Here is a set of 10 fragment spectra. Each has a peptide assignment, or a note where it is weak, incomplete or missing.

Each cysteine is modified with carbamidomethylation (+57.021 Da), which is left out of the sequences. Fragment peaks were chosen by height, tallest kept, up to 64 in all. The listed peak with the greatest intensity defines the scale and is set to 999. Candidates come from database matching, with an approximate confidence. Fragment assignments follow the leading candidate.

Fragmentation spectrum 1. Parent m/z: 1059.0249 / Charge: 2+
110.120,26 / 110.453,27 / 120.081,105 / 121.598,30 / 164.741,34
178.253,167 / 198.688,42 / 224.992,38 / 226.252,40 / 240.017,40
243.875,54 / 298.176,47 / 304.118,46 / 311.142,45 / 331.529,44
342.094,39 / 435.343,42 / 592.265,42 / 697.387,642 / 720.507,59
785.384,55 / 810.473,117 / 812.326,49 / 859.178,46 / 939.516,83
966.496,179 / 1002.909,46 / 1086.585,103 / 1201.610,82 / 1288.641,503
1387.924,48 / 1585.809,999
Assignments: 697.387 is y6+; 810.473 is y7+ +I; 939.516 is y8+ +E; 1086.585 is y9+ +F; 1201.610 is y10+ +D; 1288.641 is y11+ +S; 1585.809 is y14+ +PSI; 298.176 is internal PSI; 120.081 is Imm-F
First choice: ADFPTPSISDFEIPTSNIR(+10)
Estimated probability: 90%

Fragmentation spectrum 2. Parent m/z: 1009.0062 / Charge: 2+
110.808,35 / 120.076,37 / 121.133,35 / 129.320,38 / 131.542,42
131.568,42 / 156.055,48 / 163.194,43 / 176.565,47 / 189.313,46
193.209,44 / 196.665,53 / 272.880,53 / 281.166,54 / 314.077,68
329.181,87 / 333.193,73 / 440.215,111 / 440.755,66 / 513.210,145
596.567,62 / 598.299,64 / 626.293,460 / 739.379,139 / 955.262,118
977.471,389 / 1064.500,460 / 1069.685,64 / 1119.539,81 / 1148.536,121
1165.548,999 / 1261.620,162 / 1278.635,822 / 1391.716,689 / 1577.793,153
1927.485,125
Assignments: 333.193 is y2+ +WK; 977.471 is y9+; 1064.500 is y10+ +S; 1165.548 is y11+ +T; 1278.635 is y12+ +L; 1391.716 is y13+ +L; 1577.793 is y14+ +W; 329.181 is b3+ +INT; 440.215 is b4+ +Q(-nh3); 626.293 is b5+ +W; 739.379 is b6+ +L; 1261.620 is y12-NH3+; 598.299 is a5+; 513.210 is internal NTQ(-nh3)W
First choice: INTQ(-nh3)WLLTSGTTEANAWK
Estimated probability: 35%
Other contenders: something unlisted [65%]

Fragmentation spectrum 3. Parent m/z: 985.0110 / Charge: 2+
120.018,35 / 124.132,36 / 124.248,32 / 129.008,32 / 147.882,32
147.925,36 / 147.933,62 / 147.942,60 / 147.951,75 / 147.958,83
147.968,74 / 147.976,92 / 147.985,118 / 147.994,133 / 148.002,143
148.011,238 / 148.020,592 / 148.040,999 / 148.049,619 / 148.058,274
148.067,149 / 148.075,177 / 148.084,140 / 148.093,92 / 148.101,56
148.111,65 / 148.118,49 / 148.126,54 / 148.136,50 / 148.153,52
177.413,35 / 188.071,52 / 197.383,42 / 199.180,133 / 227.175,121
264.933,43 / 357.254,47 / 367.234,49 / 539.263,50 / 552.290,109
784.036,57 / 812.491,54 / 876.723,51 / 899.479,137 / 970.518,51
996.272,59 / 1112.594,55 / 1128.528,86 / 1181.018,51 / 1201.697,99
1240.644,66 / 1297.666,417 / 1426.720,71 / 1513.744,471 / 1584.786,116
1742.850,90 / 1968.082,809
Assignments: 552.290 is y4+; 899.479 is y7+ +FTV; 1112.594 is y9+ +NV; 1240.644 is y11+ +GA; 1297.666 is y12+ +G; 1426.720 is y13+ +E; 1513.744 is y14+ +S; 1584.786 is y15+ +A; 1742.850 is y17+ +SA; 227.175 is b2+ +II; 367.234 is b4-H2O+; 199.180 is a2+
First choice: IISAASEGGANVFTVSYFK(+8)
Estimated probability: 99%

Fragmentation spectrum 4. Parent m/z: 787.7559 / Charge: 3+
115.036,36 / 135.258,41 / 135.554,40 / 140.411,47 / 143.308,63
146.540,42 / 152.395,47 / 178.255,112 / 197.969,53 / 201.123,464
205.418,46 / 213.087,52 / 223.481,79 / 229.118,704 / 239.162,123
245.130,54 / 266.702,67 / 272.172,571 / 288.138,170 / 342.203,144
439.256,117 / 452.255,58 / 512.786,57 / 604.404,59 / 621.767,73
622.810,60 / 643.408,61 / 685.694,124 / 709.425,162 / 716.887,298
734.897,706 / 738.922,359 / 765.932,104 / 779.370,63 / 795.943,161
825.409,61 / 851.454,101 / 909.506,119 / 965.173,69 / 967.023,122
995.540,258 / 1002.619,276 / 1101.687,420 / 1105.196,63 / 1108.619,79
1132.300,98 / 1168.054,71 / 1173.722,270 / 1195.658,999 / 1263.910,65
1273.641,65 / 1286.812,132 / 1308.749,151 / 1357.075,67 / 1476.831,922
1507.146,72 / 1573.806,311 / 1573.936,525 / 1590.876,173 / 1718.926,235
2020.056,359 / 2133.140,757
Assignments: 439.256 is y3+ +HFK(+8); 995.540 is y8+; 1108.619 is y9+ +I; 1195.658 is y10+ +S; 1308.749 is y11+ +I; 1476.831 is y13+ +PA; 738.922 is y13++; 1590.876 is y14+ +N; 795.943 is y14++; 1718.926 is y15+ +Q; 909.506 is y16++ +V; 967.023 is y17++ +D; 2020.056 is y18+ +S; 2133.140 is y19+ +L; 229.118 is b2+ +VE; 342.203 is b3+ +L; 851.454 is y15-NH3++; 201.123 is a2+
First choice: VELSDVQNPAISITENVLHFK(+8)
Estimated probability: 99%

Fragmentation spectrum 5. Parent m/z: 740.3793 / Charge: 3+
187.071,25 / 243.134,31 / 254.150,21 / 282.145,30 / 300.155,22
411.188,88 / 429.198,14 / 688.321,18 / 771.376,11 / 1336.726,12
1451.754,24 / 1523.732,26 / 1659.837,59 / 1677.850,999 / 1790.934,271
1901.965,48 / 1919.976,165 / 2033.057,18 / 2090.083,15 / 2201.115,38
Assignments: 1677.850 is y14+; 1790.934 is y15+ +L; 1919.976 is y16+ +E; 300.155 is b3+ +LGQ(deam); 429.198 is b4+ +E; 1659.837 is y14-H2O+; 1901.965 is y16-H2O+; 282.145 is b3-H2O+; 411.188 is b4-H2O+; 187.071 is internal GQ(deam); 243.134 is internal EL
First choice: LGQ(deam)ELCGMLHRPRHATVSR
Estimated probability: 55%
Other contenders: something unlisted [45%]

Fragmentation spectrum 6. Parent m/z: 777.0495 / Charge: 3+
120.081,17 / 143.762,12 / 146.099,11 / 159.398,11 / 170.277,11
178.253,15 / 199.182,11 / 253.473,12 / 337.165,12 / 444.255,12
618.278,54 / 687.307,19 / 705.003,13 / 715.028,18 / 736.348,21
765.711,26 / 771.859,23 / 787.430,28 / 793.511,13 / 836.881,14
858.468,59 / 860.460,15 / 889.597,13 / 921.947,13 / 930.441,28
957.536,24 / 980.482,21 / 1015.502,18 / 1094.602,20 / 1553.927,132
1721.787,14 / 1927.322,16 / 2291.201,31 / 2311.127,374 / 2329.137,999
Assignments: 444.255 is y4+; 787.430 is y7+ +ELT; 858.468 is y8+ +A; 957.536 is y9+ +V; 1094.602 is y10+ +H; 930.441 is y17++; 1015.502 is y19++ +AV; 715.028 is y20+++ +L; 736.348 is b14++; 771.859 is b15++ +A; 921.947 is y17-NH3++; 2329.137 is parent+
First choice: EGLAVAEEALVDHVAELTATPR + a calcium ion in place of two protons (+37.947 Da) (site open)
Estimated probability: 40%
Other contenders: something unlisted [60%]

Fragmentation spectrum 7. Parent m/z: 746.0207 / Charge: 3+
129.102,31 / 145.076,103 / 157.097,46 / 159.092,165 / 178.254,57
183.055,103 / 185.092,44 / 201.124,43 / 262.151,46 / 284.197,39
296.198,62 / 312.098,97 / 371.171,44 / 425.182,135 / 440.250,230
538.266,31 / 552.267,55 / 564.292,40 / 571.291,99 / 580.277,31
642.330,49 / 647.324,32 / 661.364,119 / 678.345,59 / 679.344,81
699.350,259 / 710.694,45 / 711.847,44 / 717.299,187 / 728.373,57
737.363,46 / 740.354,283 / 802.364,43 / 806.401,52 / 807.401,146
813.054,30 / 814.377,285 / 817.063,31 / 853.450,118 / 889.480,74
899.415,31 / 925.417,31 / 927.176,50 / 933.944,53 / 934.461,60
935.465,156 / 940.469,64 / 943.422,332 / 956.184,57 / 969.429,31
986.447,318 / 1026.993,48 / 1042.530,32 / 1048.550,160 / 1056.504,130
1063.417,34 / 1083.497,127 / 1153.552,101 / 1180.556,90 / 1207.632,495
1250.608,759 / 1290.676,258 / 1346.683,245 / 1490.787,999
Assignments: 440.250 is y4+; 571.291 is y5+ +M; 642.330 is y6+ +A; 699.350 is y7+ +G; 814.377 is y8+ +D; 943.422 is y9+ +E; 1056.504 is y10+ +L; 1153.552 is y11+ +P; 1250.608 is y12+ +P; 185.092 is b2+ +SP; 371.171 is b3+ +W; 986.447 is b8+; 1083.497 is b9+ +P; 1180.556 is b10+ +P; 647.324 is b11++ +L; 711.847 is b12++ +E; 925.417 is y9-H2O+; 969.429 is b8-NH3+; 157.097 is a2+; 740.354 is parent-NH3+++; 552.267 is internal PPLED; 159.092 is Imm-W
First choice: SPWSNK(+8)YDPPLEDGAMPSAR(+10)
Estimated probability: 99%

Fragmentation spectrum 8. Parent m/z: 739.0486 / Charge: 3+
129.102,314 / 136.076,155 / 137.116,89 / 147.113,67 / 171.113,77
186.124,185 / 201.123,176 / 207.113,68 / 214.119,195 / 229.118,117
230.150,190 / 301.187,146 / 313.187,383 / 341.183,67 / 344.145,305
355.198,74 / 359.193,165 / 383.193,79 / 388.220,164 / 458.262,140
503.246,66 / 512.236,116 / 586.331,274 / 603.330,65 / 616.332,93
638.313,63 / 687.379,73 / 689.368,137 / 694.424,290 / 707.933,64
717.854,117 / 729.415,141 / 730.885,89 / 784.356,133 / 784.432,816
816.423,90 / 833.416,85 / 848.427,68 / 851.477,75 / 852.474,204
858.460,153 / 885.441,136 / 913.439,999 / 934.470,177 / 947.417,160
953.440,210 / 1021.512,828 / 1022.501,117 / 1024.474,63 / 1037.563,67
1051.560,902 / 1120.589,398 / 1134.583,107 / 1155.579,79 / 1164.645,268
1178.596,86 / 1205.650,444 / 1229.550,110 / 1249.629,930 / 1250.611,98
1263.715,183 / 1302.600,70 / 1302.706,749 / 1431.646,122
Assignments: 694.424 is y6+; 1037.563 is y9+ +EVD; 1205.650 is y11+ +PA; 603.330 is y11++; 1302.706 is y12+ +P; 913.439 is b9+; 137.116 is y1-H2O+; 1022.501 is b20-NH3++; 885.441 is a9+; 344.145 is internal EVD; 512.236 is internal PAEVD
First choice: R(+10)VNSASSSNPPAEVDPDTILK(+8)
Estimated probability: 60%
Other contenders: something unlisted [40%]

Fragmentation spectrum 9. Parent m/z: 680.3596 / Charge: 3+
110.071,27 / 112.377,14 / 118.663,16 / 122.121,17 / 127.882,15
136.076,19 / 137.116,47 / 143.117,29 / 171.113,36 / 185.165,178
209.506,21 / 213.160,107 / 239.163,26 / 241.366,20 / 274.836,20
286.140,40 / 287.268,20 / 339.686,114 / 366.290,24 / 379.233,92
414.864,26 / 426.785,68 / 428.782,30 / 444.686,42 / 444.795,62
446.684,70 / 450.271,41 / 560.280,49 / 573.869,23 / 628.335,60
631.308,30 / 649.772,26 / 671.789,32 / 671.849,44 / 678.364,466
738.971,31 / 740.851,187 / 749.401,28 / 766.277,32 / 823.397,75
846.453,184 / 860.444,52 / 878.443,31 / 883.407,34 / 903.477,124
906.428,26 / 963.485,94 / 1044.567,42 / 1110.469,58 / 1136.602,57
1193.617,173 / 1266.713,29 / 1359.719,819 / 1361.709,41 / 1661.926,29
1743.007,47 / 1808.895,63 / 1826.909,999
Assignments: 379.233 is y3+ +PPR(+10); 450.271 is y4+ +A; 678.364 is y6+ +PM; 339.686 is y6++; 749.401 is y7+ +A; 846.453 is y8+ +P; 903.477 is y9+ +G; 878.443 is y17++; 1826.909 is y18+ +A; 963.485 is y19++ +V; 213.160 is b2+ +IV; 1136.602 is b11+; 1193.617 is b12+ +G; 1361.709 is b14+ +PA; 1808.895 is y18-H2O+; 185.165 is a2+; 143.117 is internal VA-CO; 171.113 is internal VA
First choice: IVAER(+10)PGTNSTGPAPMAPPR(+10)
Estimated probability: 90%

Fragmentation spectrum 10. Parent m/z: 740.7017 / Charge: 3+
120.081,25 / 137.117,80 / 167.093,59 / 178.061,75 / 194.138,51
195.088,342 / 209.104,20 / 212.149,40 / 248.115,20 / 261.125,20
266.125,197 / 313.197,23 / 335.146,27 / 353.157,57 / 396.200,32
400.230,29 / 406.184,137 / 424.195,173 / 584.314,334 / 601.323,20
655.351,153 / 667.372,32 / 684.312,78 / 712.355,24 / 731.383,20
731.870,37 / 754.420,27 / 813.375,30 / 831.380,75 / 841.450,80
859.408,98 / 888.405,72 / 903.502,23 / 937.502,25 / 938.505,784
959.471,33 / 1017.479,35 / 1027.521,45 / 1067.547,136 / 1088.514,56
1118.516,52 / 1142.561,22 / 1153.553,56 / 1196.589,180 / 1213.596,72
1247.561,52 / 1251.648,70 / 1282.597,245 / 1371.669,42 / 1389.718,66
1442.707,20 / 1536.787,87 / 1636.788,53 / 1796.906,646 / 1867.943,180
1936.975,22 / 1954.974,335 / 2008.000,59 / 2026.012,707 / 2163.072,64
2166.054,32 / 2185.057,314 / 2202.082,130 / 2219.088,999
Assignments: 212.149 is y2+ +GK(+8); 313.197 is y3+ +T; 400.230 is y4+ +S; 584.314 is y6+ +PS; 655.351 is y7+ +A; 754.420 is y8+ +V; 841.450 is y9+ +S; 938.505 is y10+ +P; 1067.547 is y11+ +E; 1196.589 is y12+ +E; 1389.718 is y14+ +GK(+8); 1536.787 is y15+ +F; 1796.906 is y17+ +PY; 1867.943 is y18+ +A; 1954.974 is y19+ +S; 2026.012 is y20+ +A; 2163.072 is y21+ +H; 195.088 is b2+ +GH; 266.125 is b3+ +A; 353.157 is b4+ +S; 424.195 is b5+ +A; 261.125 is b6++ +P; 684.312 is b7+ +Y; 831.380 is b8+ +F; 888.405 is b9+ +G; 1153.553 is b11+ +K(+8)E; 1282.597 is b12+ +E; 1636.788 is b16+; 137.117 is y1-H2O+; 194.138 is y2-H2O+; 1936.975 is y19-H2O+; 2008.000 is y20-H2O+; 248.115 is b3-H2O+; 335.146 is b4-H2O+; 406.184 is b5-H2O+; 813.375 is b8-H2O+; 167.093 is a2+; 396.200 is a5+; 209.104 is internal HA; 601.323 is internal PYFGK(+8); 120.081 is Imm-F
First choice: GHASAPYFGK(+8)EEPSVAPSSTGK(+8)
Estimated probability: 99%

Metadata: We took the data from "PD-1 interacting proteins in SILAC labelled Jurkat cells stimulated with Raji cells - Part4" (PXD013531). The sample was obtained from Homo sapiens. The study identifies proteins that interact with PD-1 in Jurkat T cells expressing Twin-Strep-tagged PD-1 after contact with SILAC heavy-labelled Raji B cells, expressing or lacking PD-L1, that present the superantigen SEE. Cells were analysed before stimulation and after 2 min of stimulation, in three independent replicates. Jurkat-PD-1-OST cells mixed with SILAC heavy (Lys8/Arg10) Raji cells plus SEE, lysed in n-dodecyl-β-maltoside, Strep-Tactin affinity purification, trypsin digestion; Orbitrap Fusion Lumos HCD data-dependent acquisition. Digested with trypsin. The instrument used was Orbitrap Fusion Lumos. The software merged each recognised isotope cluster into one peak at charge 1.